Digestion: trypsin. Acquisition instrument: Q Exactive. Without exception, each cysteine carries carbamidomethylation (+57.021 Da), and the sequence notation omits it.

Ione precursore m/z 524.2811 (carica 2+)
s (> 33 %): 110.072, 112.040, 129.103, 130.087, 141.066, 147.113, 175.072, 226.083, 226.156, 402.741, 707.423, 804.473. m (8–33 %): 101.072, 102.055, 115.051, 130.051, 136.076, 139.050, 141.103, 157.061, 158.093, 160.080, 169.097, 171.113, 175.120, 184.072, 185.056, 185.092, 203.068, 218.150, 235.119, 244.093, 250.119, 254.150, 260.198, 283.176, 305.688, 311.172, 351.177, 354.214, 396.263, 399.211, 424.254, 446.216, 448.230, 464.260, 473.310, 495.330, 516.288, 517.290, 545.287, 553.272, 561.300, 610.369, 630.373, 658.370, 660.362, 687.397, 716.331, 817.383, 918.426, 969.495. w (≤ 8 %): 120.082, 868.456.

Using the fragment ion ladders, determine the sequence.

A precursor at m/z 524.2811 with charge 2+ means a neutral mass of 1046.548 Da.

For the y series, read from the C-terminus and start from water plus a proton (19.018):
y1 147.113: +128.095 = K
y2 260.198: +113.085 = L/I
y? 473.310: +213.112 = a gap, perhaps G + R, or N + V
y? 610.369: +137.059 = H
y? 707.423: +97.054 = P
y? 804.473: +97.050 = P
End of the y ladder to MH+: 243.08 = a gap, perhaps D + Q, or E + N, or G + W

b-ion ladder, read starting at the N-terminus, from a single proton (1.007):
b1 130.051: +129.044 = a mass that would fit E
b2 244.093: +114.042 = N

Result: [gap 129.044]NPPH[gap 213.112]LK, incomplete where a mass is shown. L is written for L/I.

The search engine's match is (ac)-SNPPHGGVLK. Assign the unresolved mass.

(ac)-S accounts for the 129.044 gap (calc. 129.043).
GGV accounts for the 213.112 gap (calc. 213.111).
Its calculated mass is 1046.551 Da, and the precursor gives 1046.548.

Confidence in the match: high, 99%
Fragment matches:
147.113,y1
260.198,y2
473.310,y5
610.369,y6
305.688,y6++
707.423,y7
354.214,y7++
804.473,y8
402.741,y8++
130.051,b1
244.093,b2
129.103,y1-H2O
130.087,y1-NH3
226.083,b2-H2O
102.055,a1
351.177,internal-HGGV
446.216,internal-NPPH
448.230,internal-PHGGV
545.287,internal-PPHGGV
110.072,imm. H